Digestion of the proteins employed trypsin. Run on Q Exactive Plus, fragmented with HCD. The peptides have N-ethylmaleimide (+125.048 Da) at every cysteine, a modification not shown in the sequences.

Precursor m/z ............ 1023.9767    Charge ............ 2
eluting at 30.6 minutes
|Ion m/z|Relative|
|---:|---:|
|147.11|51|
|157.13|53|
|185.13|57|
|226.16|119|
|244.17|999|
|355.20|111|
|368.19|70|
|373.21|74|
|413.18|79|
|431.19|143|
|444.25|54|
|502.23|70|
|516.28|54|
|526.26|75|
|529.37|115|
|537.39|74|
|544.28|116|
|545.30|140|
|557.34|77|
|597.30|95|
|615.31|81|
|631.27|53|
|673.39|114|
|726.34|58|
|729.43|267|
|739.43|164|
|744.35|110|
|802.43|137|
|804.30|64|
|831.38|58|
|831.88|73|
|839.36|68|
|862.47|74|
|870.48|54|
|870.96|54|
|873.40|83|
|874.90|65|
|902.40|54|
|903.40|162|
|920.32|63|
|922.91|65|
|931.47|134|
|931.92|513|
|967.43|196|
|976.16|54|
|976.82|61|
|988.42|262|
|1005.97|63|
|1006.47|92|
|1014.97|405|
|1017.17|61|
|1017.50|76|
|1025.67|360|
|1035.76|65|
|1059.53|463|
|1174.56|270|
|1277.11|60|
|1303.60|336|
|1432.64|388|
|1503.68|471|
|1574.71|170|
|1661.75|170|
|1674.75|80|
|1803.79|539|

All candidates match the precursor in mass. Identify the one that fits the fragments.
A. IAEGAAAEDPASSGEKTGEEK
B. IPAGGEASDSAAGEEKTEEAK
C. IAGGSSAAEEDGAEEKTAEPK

Answer: C
The number of matched b and y ions is 4 for A, 3 for B and 29 for C.

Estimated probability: 0.99
Fragment annotation:
y1	147.11
a2	157.13
b2	185.13
y2-H2O	226.16
y2	244.17
y3-H2O	355.20
b5-H2O	368.19
y3	373.21
y4	444.25
a7	516.28
b7-H2O	526.26
b7	544.28
y5	545.30
b8-H2O	597.30
b8	615.31
y6	673.39
b9-H2O	726.34
b9	744.35
y7	802.43
y16 2+	831.38
y16 2+ isotope	831.88
b10	873.40
y17 2+	874.90
b19 2+	902.40
y18 2+	903.40
y19-H2O 2+	922.91
y8	931.47
y19 2+	931.92
y20 2+	967.43
b11	988.42
prec-H2O 2+	1014.97
y10	1059.53
y11	1174.56
y12	1303.60
y13	1432.64
y14	1503.68
y15	1574.71
y16	1661.75
b18	1674.75
b19	1803.79